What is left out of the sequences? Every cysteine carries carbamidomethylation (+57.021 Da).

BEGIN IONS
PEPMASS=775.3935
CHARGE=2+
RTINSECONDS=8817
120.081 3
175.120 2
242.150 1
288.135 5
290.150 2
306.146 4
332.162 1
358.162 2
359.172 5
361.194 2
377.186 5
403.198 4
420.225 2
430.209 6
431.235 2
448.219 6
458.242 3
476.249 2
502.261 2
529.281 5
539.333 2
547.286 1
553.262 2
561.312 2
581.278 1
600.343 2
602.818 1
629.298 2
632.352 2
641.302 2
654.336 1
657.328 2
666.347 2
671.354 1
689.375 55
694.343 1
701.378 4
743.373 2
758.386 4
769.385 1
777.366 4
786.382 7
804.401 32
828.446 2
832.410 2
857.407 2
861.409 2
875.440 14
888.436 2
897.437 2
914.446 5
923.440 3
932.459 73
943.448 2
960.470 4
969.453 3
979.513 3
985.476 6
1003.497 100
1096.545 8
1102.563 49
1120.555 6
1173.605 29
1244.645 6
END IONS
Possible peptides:
1. ASFAAVAGAN(+0.98)GASLWR (0.99)
Monoisotopic mass: 1548.7685 Da
Precursor mass error: +2.6 ppm
Backbone bonds with an ion: 12 of 15
Residues whose order the peaks leave open: A1-F3, S13-L14
Identified fragments: y(1) = 175.120; y(2) = 361.194; y(4) = 561.312; y(5) = 632.352; y(6) = 689.375; y(7) = 804.401; y(8) = 875.440; y(9) = 932.459; y(10) = 1003.497; y(11) = 1102.563; y(12) = 1173.605; y(13) = 1244.645; b(3) = 306.146; b(4) = 377.186; b(5) = 448.219; b(6) = 547.286; b(10) = 861.409; y(7)-H2O = 786.382; y(9)-H2O = 914.446; y(10)-H2O = 985.476; b(3)-H2O = 288.135; b(4)-H2O = 359.172; b(5)-H2O = 430.209; b(6)-H2O = 529.281; b(8)-H2O = 657.328; a(5) = 420.225; internal AAV = 242.150; internal FAA = 290.150; internal ASLW = 458.242; immonium F = 120.081

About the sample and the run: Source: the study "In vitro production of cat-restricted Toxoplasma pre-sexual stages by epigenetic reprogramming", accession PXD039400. The study's record names Homo sapiens and Toxoplasma gondii RH. Recorded for this sample: strain: RH AP2XII-1 mAID / AP2XI-2 mAID; material: infected human foreskin fibroblast cells; genotype: AP2XII-1 and AP2XI-2 conditional double knockdown (auxin-inducible degron); treatment: indole-3-acetic acid (AP2 depletion); time: 48 h; medium: DMEM with 10% fetal bovine serum. Proteins were digested with trypsin. The mass spectrometer used for acquisition was Q Exactive HF.